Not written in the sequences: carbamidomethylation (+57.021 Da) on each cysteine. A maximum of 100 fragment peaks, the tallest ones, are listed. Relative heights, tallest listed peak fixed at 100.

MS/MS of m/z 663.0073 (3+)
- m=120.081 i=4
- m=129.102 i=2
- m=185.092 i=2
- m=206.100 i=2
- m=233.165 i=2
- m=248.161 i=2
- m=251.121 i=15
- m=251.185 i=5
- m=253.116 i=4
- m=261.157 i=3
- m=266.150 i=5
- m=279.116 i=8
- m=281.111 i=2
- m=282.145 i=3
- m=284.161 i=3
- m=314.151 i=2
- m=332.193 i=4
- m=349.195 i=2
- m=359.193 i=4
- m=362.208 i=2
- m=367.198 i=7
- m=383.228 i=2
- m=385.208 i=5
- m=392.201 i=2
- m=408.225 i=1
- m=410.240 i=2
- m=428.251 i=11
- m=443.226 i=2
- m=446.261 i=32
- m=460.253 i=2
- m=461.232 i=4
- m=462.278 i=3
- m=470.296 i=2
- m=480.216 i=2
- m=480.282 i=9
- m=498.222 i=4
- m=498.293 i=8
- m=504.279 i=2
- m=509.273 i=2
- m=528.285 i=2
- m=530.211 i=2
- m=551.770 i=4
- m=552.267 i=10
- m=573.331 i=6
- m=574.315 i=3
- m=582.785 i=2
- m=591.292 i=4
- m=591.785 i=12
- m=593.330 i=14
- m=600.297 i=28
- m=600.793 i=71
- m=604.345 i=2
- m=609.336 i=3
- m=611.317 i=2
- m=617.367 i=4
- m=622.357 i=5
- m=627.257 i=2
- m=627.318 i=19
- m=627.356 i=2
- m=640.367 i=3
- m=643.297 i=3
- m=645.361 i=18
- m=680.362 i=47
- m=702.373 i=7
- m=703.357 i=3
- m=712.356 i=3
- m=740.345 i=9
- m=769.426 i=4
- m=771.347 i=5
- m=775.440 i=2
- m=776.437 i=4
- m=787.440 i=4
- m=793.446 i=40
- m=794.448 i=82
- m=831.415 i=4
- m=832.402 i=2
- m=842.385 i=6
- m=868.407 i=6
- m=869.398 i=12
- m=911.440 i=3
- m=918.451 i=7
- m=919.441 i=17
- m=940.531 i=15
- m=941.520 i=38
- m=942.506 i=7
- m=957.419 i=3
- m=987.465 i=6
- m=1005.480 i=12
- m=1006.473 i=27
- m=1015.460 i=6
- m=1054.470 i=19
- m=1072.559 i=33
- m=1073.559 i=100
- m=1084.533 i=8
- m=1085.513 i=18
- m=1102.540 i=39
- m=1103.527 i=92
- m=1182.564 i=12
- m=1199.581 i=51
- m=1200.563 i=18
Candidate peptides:
* AAPSVTLFPPSSEELQANK as its M+1 isotope (0.60)
* AAPSVTLFPPSSEELQ(+0.98)ANK (0.10)
Deamidation and a 13C precursor both add about 1 Da.
Matched peaks, taking the likeliest candidate: imm(F) (120.081); y1-18 (129.102); y2 (261.157); internal PSV-18 (266.150); internal PPS (282.145); internal PSV (284.161); y3 (332.193); internal TLF (362.208); internal PSVT (385.208); b5-18 (408.225); y4-17 (443.226); y4 (460.253); internal PPSSE (498.222); internal PSVTL (498.293); b6-18 (509.273); internal PSSEE (530.211); y10^2 (551.770); y10^2+i (552.267); y5 (573.331); y11-18^2 (591.292); y11-17^2 (591.785); y11^2 (600.297); b7-18 (622.357); internal PPSSEE (627.257); b7 (640.367); internal PSSEEL (643.297); internal PSVTLF (645.361); y6 (702.373); b8-18 (769.426); b8 (787.440); y7 (831.415); y8 (918.451); y9-18 (987.465); y9 (1005.480); y10-18 (1084.533); y10-17 (1085.513); y10 (1102.540); y11-17 (1182.564); y11 (1199.581)

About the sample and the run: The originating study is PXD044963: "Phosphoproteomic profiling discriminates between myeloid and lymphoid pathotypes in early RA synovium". The sample was obtained from Homo sapiens. Sample conditions: material: synovial tissue biopsy; clinical group: rheumatoid arthritis, myeloid pathotype; treatment: none (treatment-naive); extract: total proteome. The proteins had been digested by trypsin. Measured on Q Exactive.